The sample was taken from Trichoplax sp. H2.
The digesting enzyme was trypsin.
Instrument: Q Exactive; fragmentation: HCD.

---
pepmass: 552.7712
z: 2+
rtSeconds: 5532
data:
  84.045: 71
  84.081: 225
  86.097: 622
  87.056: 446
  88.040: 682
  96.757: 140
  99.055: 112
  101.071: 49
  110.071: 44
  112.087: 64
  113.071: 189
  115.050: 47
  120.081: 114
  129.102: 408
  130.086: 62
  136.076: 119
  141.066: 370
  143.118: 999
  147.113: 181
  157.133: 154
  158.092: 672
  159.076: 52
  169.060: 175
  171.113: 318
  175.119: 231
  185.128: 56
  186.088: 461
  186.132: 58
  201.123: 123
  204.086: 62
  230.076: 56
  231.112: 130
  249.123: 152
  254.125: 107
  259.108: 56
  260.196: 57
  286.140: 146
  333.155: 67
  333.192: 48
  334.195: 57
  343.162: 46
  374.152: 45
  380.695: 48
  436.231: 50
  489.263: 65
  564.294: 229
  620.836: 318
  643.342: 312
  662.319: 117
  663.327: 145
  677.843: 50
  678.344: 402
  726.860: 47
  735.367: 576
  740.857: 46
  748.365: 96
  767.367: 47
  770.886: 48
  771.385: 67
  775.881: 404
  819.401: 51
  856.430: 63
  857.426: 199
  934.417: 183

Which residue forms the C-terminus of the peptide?
Residue: lysine (K).

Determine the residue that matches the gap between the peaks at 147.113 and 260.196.
Observed 113.083, residue mass 113.084, matched to leucine or isoleucine (L/I).

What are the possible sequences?
AVDAC[Carbamidomethyl]VNDLK (secure, 99%)

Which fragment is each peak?
  84.081 imm(K-NH3)
  86.097 imm(L/I)
  87.056 imm(N)
  88.040 imm(D)
  129.102 y1-H2O
  130.086 y1-NH3
  143.118 a2
  147.113 y1
  171.113 b2
  260.196 y2
  286.140 b3
  343.162 internal NDL
  489.263 y4
  748.365 y6
  819.401 y7

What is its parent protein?
Leucine zipper transcription factor-like protein 1 (TRIADDRAFT_53552, B3RPI2, Trichoplax adhaerens), residues 32 to 41.

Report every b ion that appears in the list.
b2 and b3.